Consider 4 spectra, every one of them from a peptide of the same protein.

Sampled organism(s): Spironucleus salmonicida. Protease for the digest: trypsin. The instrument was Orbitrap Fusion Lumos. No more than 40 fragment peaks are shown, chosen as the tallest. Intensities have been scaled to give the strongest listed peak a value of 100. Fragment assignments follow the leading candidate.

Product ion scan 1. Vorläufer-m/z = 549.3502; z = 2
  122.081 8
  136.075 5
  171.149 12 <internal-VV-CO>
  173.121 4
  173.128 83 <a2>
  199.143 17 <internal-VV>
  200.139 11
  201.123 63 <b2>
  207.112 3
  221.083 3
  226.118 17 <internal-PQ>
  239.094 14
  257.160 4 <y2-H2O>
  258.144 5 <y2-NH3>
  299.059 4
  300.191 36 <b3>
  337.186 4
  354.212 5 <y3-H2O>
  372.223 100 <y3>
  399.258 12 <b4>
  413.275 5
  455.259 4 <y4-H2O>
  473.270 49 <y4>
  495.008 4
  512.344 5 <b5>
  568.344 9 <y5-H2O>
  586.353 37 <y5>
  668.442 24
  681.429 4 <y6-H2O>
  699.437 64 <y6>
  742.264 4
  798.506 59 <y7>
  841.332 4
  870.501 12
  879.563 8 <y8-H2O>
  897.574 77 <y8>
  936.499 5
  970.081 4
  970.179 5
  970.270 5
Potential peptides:
1. TVVVILTPQK (99%)

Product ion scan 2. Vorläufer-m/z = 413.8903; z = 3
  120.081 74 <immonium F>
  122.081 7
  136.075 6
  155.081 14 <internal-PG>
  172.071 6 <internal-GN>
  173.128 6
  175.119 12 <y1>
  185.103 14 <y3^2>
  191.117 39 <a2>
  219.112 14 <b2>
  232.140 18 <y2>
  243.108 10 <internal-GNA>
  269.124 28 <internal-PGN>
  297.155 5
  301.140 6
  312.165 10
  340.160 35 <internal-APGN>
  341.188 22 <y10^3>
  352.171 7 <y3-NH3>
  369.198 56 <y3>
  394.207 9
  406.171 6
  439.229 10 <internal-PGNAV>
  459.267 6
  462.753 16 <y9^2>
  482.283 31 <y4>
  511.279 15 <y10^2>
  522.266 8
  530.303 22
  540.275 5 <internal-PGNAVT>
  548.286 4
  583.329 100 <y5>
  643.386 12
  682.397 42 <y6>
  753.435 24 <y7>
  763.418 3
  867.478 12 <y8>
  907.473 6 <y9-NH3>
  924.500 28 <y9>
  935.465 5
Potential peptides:
1. FAPGNAVTIHGR (99%)

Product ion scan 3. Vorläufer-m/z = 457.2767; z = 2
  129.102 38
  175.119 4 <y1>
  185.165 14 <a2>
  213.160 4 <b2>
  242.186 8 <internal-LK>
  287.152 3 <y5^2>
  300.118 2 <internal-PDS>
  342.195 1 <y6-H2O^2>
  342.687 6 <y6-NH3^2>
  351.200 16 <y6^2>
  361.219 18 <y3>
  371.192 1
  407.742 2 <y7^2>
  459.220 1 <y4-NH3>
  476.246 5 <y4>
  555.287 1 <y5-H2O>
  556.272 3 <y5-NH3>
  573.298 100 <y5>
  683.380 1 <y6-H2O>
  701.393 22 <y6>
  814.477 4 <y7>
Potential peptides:
1. VLKPDSVR (99%)

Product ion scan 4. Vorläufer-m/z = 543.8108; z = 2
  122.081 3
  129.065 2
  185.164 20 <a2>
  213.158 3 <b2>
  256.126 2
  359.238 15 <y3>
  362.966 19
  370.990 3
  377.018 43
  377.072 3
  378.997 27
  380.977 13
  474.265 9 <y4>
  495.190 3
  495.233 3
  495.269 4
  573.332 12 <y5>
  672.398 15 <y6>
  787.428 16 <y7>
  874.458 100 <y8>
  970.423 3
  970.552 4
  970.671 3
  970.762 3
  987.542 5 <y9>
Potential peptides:
1. VLSDVVDALR (99%)

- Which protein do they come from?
  Nucleoside diphosphate kinase (SS50377_10731, V6LXQ7).

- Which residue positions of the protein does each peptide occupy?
  FAPGNAVTIHGR (75-86), VLSDVVDALR (123-132), TVVVILTPQK (250-259), VLKPDSVR (342-349).

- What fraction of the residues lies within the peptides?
  Covered residues: 40/382 (10%).